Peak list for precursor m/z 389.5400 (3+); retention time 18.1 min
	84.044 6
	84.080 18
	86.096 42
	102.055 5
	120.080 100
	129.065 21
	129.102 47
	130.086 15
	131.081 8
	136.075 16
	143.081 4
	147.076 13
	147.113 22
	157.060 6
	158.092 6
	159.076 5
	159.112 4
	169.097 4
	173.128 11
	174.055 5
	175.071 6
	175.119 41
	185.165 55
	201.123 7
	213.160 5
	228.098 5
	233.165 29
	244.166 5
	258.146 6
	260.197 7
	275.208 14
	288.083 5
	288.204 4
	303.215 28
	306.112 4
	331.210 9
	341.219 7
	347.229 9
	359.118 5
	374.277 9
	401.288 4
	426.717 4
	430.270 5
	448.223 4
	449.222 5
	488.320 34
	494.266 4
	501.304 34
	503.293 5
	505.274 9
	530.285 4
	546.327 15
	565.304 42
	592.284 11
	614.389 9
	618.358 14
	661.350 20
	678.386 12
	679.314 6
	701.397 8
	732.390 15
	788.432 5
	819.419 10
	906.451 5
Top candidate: FLSSADGDVKK, 0.99
Modifications: none | Calculated monoisotopic mass: 1165.5979 Da | Explained intensity: 41% | Cleavages seen: 8 of 10 | Protein's organism: Pisum sativum | Residues whose order the peaks leave open: F1-L2, G7-D8
Assigned peaks: 120.080 [immonium F]; 129.102 [y1-H2O+]; 86.096 [immonium L/I]; 233.165 [a2+]; 147.113 [y1+]; 661.350 [y6+]; 84.080 [immonium K-NH3]; 546.327 [y5+]; 130.086 [y1-NH3+]; 732.390 [y7+]; 275.208 [y2+]; 819.419 [y8+]; 374.277 [y3+]; 288.083 [internal-DGD]; 359.118 [internal-ADGD]; 906.451 [y9+]

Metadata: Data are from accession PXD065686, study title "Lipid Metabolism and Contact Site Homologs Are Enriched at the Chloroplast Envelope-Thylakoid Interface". The material is from Lathyrus oleraceus. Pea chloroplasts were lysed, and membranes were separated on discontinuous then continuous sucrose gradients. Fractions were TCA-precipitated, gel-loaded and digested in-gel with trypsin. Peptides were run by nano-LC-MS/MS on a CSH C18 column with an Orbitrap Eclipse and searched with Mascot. Sample conditions: material: chloroplast membrane fraction; extract: sucrose gradient membrane fraction, in-gel tryptic digest. Protease: trypsin. Data acquired on Orbitrap Eclipse.